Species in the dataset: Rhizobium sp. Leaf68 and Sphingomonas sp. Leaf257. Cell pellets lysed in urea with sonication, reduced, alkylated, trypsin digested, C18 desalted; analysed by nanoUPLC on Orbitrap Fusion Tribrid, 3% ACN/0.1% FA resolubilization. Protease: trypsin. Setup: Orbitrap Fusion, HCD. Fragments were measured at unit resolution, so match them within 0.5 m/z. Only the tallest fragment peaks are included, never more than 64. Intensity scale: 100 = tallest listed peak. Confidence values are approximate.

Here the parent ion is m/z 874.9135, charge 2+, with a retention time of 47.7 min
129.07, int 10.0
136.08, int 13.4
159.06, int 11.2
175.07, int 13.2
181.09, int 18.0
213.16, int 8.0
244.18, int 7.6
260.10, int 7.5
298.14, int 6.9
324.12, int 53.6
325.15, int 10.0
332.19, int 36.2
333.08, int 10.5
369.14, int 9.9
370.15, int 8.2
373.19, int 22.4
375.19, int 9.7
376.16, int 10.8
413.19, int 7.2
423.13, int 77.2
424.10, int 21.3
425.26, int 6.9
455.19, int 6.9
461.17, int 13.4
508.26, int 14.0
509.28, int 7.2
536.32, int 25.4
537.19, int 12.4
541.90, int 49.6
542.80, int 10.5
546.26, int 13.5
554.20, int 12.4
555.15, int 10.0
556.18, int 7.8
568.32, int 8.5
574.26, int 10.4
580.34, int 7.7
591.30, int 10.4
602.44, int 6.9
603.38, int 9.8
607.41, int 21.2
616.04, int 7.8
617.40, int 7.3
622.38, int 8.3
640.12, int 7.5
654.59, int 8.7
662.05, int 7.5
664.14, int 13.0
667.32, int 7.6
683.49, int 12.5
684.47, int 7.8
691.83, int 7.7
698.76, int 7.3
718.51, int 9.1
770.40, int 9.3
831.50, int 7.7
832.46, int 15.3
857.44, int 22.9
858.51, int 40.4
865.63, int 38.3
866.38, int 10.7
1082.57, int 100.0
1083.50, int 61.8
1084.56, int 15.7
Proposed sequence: YC[Carbamidomethyl]VLMPNTSHGGGISR (prob. 99%)
Modified residues: carbamidomethylation on C2
Matched intensity: 52%
Bond coverage: 9 of 15
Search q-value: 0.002
What each peak is: 1082.57 (y11), 423.13 (b3), 1083.50 (y11 M+1), 324.12 (b2), 541.90 (y11++), 865.63 (p-H2O++), 536.32 (b4), 424.10 (b3 M+1), 607.41 (y12++), 508.26 (a4), 546.26 (y6), 175.07 (y1), 664.14 (y13++), 683.49 (y7), 375.19 (y3), 770.40 (y8), 667.32 (b5), 244.18 (y2-H2O), 602.44 (b10++)